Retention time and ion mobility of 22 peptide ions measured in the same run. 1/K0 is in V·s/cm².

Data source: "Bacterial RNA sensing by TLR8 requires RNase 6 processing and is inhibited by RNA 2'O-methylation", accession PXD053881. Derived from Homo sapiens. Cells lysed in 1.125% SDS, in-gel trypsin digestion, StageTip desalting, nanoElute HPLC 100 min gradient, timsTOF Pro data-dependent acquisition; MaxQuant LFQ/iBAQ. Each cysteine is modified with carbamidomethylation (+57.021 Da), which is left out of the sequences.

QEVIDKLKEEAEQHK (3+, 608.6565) RT 37.7 min; 1/K0 = 0.855
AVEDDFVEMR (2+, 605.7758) RT 47.6 min; 1/K0 = 0.885
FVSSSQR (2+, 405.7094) RT 4.7 min; 1/K0 = 0.750
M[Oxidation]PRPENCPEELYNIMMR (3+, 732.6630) RT 68.9 min; 1/K0 = 0.879
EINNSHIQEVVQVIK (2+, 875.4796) RT 53.9 min; 1/K0 = 1.089
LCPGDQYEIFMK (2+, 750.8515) RT 65.8 min; 1/K0 = 1.017
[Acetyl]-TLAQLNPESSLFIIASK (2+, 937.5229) RT 89.0 min; 1/K0 = 1.145
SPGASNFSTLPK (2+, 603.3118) RT 31.5 min; 1/K0 = 0.892
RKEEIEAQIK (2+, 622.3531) RT 7.7 min; 1/K0 = 0.945
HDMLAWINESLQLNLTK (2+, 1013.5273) RT 87.9 min; 1/K0 = 1.169
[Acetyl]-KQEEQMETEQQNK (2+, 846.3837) RT 40.6 min; 1/K0 = 1.056
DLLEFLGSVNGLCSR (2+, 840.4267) RT 90.7 min; 1/K0 = 1.118
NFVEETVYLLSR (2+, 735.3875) RT 88.0 min; 1/K0 = 0.992
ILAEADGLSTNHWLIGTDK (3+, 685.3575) RT 69.8 min; 1/K0 = 0.884
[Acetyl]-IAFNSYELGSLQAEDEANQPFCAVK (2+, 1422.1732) RT 86.3 min; 1/K0 = 1.363
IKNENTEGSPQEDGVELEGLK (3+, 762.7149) RT 39.2 min; 1/K0 = 0.899
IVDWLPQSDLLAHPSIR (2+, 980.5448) RT 77.7 min; 1/K0 = 1.191
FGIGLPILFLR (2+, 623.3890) RT 92.9 min; 1/K0 = 0.927
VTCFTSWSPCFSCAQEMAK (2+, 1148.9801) RT 74.0 min; 1/K0 = 1.227
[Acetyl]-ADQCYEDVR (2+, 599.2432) RT 17.2 min; 1/K0 = 0.900
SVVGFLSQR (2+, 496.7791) RT 49.0 min; 1/K0 = 0.823
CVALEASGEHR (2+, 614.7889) RT 9.3 min; 1/K0 = 0.914